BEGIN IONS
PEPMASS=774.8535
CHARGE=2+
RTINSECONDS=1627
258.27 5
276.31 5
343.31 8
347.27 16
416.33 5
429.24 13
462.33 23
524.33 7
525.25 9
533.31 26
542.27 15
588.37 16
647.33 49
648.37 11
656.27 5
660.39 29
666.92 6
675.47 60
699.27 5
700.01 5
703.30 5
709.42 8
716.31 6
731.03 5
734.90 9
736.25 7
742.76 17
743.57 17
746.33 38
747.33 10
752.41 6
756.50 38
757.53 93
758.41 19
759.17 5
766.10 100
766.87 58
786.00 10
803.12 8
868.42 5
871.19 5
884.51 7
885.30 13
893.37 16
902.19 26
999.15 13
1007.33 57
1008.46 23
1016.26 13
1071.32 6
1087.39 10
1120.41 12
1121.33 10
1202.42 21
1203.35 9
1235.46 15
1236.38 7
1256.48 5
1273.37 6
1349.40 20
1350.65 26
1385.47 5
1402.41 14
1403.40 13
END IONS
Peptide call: AQNDLNM(+15.99)VNADAEK
Match probability: 0.99
Modified residues: oxidation on M7; Calculated mass: 1547.6886 Da; Cleavages seen: 12 of 13; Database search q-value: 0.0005; Protein match: Beta-glucosidase (SAMN02745229_00733, A0A1M5U735); Location: 728-741; Measured neutral mass: 1547.692 Da
Peak assignments: y2-H2O at 258.27, y2 at 276.31, y3 at 347.27, b4 at 429.24, y4 at 462.33, b5-H2O at 524.33, b5-NH3 at 525.25, y5 at 533.31, b5 at 542.27, y6 at 647.33, y6 13C at 648.37, b6 at 656.27, y12 2+ at 675.47, y7 at 746.33, y7 13C at 747.33, prec-H2O 2+ at 766.10, b7 at 803.12, b8-H2O at 884.51, b8-NH3 at 885.30, y8 at 893.37, b8 at 902.19, y9 at 1007.33, y9 13C at 1008.46, b9 at 1016.26, b10 at 1087.39, y10 at 1120.41, y10 13C at 1121.33, b11 at 1202.42, b11 13C at 1203.35, y11 at 1235.46, y11 13C at 1236.38, b12-NH3 at 1256.48, b12 at 1273.37, y12 at 1349.40, b13-NH3 at 1385.47, b13 at 1402.41, b13 13C at 1403.40

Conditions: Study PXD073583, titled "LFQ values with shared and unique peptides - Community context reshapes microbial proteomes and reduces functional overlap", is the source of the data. Cell pellets sonicated, proteins separated by SDS-PAGE with in-gel digestion, or S-Trap plus basic pH reversed-phase fractionation for pairwise pellets; supernatants enriched with StrataClean beads then gel. C18 nanoLC, CID data-dependent MS/MS on LTQ Orbitrap, Velos Pro or Elite. The sample: medium: YCFA medium. The proteins were cleaved with trypsin. The fragments were produced by CID. Fragment masses are of low resolution, good to about 0.5 m/z.